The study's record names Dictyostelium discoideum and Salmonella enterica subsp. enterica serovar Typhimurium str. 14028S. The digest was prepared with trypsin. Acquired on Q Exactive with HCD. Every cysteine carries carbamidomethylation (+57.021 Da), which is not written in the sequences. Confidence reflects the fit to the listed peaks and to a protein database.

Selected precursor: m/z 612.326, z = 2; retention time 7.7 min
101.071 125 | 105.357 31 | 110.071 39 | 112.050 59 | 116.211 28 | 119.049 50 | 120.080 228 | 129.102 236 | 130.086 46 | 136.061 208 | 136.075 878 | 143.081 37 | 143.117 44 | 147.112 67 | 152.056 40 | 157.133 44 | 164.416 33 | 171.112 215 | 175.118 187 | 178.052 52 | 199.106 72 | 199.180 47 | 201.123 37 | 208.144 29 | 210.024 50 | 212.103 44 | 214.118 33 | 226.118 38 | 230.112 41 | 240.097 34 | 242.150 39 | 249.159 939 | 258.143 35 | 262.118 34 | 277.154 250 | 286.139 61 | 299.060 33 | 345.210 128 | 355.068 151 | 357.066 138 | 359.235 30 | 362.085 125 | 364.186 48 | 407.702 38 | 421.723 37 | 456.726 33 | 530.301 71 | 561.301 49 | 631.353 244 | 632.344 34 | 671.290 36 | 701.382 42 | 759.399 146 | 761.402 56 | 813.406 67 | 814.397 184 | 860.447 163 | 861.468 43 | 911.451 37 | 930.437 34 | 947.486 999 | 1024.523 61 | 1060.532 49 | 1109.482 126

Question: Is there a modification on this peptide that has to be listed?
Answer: Nope.

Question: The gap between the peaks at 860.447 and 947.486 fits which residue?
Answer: The gap equals 87.039 and corresponds to serine (S), which has a residue mass of 87.032.

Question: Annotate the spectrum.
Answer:
175.118 → y1 +R
359.235 → y3 +AL
530.301 → y5 +GN
631.353 → y6 +T
759.399 → y7 +Q
860.447 → y8 +T
947.486 → y9 +S
277.154 → b2 +YI
364.186 → b3 +S
421.723 → y8-H2O++
249.159 → a2
201.123 → int IS
212.103 → int TQ-H2O
230.112 → int TQ
101.071 → immonium Q
136.075 → immonium Y

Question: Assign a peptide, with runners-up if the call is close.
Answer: YISTQTGNALR
Assignment confidence: 0.90

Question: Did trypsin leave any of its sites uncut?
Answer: None present.

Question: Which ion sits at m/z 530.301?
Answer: The peak at m/z 530.301 is the ion y5, which here means the last 5 residues (GNALR), charge 1+.